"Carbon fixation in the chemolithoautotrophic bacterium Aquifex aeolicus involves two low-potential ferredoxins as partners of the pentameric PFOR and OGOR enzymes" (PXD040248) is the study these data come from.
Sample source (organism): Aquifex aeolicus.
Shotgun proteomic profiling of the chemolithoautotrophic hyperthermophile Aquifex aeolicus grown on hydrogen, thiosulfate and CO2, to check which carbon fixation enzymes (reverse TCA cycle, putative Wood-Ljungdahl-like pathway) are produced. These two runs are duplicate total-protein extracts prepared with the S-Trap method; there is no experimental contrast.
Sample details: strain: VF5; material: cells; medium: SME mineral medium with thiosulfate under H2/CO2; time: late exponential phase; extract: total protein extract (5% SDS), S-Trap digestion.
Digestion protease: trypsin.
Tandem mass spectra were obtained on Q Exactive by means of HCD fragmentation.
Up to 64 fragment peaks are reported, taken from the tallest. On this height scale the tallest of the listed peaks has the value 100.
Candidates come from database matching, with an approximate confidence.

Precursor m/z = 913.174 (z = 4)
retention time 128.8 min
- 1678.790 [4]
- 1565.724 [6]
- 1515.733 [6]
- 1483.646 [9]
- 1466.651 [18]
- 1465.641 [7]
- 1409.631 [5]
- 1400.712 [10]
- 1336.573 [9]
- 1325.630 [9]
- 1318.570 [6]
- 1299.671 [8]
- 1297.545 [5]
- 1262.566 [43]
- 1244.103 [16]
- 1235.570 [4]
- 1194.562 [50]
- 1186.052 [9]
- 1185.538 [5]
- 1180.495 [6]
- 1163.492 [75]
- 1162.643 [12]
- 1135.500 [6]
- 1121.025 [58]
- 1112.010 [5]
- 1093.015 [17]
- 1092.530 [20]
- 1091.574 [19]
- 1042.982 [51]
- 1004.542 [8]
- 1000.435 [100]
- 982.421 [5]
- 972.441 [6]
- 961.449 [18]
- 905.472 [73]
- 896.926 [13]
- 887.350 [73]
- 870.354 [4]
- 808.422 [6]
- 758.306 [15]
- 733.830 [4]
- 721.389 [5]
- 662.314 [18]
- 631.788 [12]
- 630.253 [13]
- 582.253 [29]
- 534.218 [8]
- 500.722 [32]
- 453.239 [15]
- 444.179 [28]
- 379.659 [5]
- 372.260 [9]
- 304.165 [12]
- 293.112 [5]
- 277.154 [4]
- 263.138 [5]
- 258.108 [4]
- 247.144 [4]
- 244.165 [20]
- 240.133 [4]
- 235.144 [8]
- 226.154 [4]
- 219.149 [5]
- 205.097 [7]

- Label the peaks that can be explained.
  m/z 244.165: y2
m/z 372.260: y3
m/z 721.389: y6
m/z 808.422: y7
m/z 905.472: y8
m/z 453.239: y8^2+
m/z 1004.542: y9
m/z 1091.574: y10
m/z 1299.671: y12
m/z 1400.712: y13
m/z 1515.733: y14
m/z 1678.790: y15
m/z 896.926: y16^2+
m/z 961.449: y17^2+
m/z 1042.982: y18^2+
m/z 1092.530: y19^2+
m/z 1121.025: y20^2+
m/z 1194.562: y21^2+
m/z 1244.103: y22^2+
m/z 1325.630: y23^2+
m/z 630.253: b5
m/z 758.306: b6
m/z 379.659: b6^2+
m/z 887.350: b7
m/z 444.179: b7^2+
m/z 1000.435: b8
m/z 500.722: b8^2+
m/z 1163.492: b9
m/z 582.253: b9^2+
m/z 1262.566: b10
m/z 631.788: b10^2+
m/z 1409.631: b11
m/z 1466.651: b12
m/z 733.830: b12^2+
m/z 1565.724: b13
m/z 226.154: y2-H2O
m/z 1112.010: y20-H2O^2+
m/z 1185.538: y21-H2O^2+
m/z 1186.052: y21-NH3^2+
m/z 1235.570: y22-NH3^2+
m/z 982.421: b8-H2O
m/z 972.441: a8
m/z 1135.500: a9
m/z 205.097: internal FG
m/z 219.149: internal VF-CO
m/z 235.144: internal YV-CO
m/z 247.144: internal VF
m/z 258.108: internal EQ
m/z 263.138: internal YV
m/z 277.154: internal LY
m/z 293.112: internal YE
m/z 304.165: internal VFG
m/z 534.218: internal PSGYE
m/z 662.314: internal PSGYEK

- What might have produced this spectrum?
  HFDTEQELYVFGVYENYDTHASVPSGYEKPK 99%

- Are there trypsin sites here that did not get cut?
  There are none.

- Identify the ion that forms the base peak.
  m/z 1000.435 is assigned as b8, that is, the first 8 residues (HFDTEQEL), charge 1+.

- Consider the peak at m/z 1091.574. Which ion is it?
  m/z 1091.574, ion y10, the last 10 residues (SVPSGYEKPK), charge 1+.